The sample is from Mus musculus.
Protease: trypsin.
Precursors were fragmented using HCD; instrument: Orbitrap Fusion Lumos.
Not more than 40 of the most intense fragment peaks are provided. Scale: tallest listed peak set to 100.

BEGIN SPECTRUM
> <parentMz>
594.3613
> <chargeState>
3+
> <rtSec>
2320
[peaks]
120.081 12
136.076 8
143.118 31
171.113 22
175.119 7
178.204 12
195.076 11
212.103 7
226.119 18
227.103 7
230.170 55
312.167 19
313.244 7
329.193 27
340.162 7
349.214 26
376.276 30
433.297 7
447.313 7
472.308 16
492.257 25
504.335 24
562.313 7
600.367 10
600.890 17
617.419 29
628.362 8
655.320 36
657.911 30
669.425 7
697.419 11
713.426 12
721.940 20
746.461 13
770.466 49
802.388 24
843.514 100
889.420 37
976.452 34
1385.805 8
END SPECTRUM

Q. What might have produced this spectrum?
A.
1. GLAPQNK(tmt)PELQK(tmt)	firm, 99%

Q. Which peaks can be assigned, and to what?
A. 143.12 is a(2), 171.11 is b(2), 226.12 is PQ internal, 227.10 is PE internal, 230.17 is intact tag, 340.16 is PQN internal, 376.28 is y(1), 472.31 is NK(tmt) internal, 504.34 is y(2), 600.37 is QNK(tmt) internal, 600.89 is y(6)++, 617.42 is y(3), 657.91 is y(7)++, 697.42 is PQNK(tmt) internal, 713.43 is y(8)-NH3++, 721.94 is y(8)++, 746.46 is y(4), 770.47 is y(9)++, 843.51 is y(5)

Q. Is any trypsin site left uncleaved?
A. It has none.

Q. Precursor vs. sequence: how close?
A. The theoretical value, m/z 594.3610, yields a relative error of +0.5 ppm.

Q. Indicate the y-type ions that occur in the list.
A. y1, y2, y3, y4, y5, y6, y7, y8 and y9.